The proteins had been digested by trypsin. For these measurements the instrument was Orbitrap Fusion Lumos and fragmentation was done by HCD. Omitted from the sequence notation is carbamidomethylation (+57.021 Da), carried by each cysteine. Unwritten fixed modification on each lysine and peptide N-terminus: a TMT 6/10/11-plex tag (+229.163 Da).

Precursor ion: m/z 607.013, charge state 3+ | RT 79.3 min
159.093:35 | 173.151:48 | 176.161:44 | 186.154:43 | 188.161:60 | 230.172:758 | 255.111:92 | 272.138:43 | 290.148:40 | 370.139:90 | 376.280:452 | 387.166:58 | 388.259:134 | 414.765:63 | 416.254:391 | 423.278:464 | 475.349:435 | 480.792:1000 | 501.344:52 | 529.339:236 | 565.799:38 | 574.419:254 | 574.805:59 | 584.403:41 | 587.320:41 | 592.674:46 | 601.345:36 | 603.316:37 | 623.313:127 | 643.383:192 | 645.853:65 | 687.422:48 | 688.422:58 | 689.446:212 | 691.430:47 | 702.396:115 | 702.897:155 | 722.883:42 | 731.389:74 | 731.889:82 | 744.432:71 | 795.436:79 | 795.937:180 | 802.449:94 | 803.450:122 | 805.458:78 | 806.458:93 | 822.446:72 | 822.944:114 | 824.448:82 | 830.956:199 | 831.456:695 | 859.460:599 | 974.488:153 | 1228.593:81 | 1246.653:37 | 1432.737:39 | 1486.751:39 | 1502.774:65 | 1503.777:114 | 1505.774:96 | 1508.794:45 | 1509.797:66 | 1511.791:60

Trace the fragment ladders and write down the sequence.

Taking the precursor at m/z 607.013 with its charge of 3+, we get a neutral mass of 1818.017 Da.

The y ladder begins at 19.018 (water plus a proton) and is read from the C-terminus:
y1 376.280: +357.262 = K(+229.16)
y2 475.349: +99.069 = V
y3 574.419: +99.070 = V
y4 689.446: +115.027 = D
From the final y ion to the full peptide (MH+): 1129.58 = an unassigned stretch

With a proton (1.007) as the starting point, the b ladder from the N-terminus reads:
b1 416.254: +415.247 = W with the terminal +229.16
b2 529.339: +113.085 = L/I
b3 643.383: +114.044 = N
b4 744.432: +101.049 = T
b5 859.460: +115.028 = D
b6 974.488: +115.028 = D

Across the two ladders, b 974.488 to the complement of y 689.446: 156.10 = R

Peptide match WINTDDRDVVK; calc. mass 1818.004 Da. The ladders do not distinguish L from I.

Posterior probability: 99%
Fragment ions: imm W 159.09; whole tag 230.17; DR internal 272.14; y1 376.28; DDR internal 387.17; a1 388.26; y5-NH3++ 414.77; b1 416.25; y5++ 423.28; y2 475.35; y6++ 480.79; a2 501.34; b2 529.34; b7++ 565.80; y3 574.42; prec-NH3+++ 601.35; b8++ 623.31; b3 643.38; y9++ 645.85; y4 689.45; y10++ 702.40; y10++ M+1 702.90; b4 744.43; b5 859.46; b6 974.49; b8-NH3 1228.59